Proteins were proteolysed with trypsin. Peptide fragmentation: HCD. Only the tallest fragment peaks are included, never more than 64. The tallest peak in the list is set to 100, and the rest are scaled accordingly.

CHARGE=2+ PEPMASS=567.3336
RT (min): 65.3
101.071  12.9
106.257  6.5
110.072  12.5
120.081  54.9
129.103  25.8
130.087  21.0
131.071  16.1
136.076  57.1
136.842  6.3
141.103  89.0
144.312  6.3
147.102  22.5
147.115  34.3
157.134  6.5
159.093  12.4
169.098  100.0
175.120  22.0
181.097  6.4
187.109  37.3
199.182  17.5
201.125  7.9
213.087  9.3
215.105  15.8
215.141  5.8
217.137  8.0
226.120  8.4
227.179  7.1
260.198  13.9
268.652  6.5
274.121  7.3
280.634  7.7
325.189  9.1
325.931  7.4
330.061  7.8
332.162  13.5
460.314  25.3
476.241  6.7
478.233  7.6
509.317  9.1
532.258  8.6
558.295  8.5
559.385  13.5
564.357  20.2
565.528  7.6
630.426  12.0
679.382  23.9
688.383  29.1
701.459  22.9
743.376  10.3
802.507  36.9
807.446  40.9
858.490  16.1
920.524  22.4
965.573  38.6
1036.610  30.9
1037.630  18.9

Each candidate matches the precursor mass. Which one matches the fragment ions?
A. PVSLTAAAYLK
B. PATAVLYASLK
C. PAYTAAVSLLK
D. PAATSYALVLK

PAYTAAVSLLK, listed as C.

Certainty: 99%
Assignments: y1-H2O 129.103 | y1-NH3 130.087 | immonium Y 136.076 | a2 141.103 | y1 147.115 | b2 169.098 | internal-VS 187.109 | internal-LL-CO 199.182 | internal-SL 201.125 | internal-LL 227.179 | y2 260.198 | b3 332.162 | y4 460.314 | y5 559.385 | y6 630.426 | y7 701.459 | b8-H2O 743.376 | y8 802.507 | y9 965.573 | y10 1036.610